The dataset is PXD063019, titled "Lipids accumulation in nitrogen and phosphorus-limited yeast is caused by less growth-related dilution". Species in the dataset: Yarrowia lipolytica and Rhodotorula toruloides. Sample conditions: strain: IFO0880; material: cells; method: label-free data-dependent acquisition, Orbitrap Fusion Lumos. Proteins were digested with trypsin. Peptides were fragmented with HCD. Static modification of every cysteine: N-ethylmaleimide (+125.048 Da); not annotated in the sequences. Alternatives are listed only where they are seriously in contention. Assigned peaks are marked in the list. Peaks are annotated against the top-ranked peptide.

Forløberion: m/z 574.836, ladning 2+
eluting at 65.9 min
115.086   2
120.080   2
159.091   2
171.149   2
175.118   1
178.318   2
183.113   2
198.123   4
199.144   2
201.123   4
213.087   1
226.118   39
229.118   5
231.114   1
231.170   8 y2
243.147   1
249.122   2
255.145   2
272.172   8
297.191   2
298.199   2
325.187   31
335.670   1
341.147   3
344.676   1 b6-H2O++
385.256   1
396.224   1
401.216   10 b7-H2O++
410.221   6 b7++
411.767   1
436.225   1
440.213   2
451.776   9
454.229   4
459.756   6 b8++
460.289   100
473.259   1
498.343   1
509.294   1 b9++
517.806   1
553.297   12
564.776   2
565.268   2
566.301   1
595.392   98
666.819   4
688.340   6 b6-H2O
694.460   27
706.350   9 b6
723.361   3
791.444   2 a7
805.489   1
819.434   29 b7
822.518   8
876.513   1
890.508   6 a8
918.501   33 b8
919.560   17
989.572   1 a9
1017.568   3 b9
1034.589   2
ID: RYTPSTIVVL
ID confidence: strong
Next best: n/a
Modified residues: none
Calculated monoisotopic mass: 1147.6601 Da
Bonds covered: 4 of 9
Precursor neutral mass: 1147.657 Da
Stretches of unproven order: R1-T6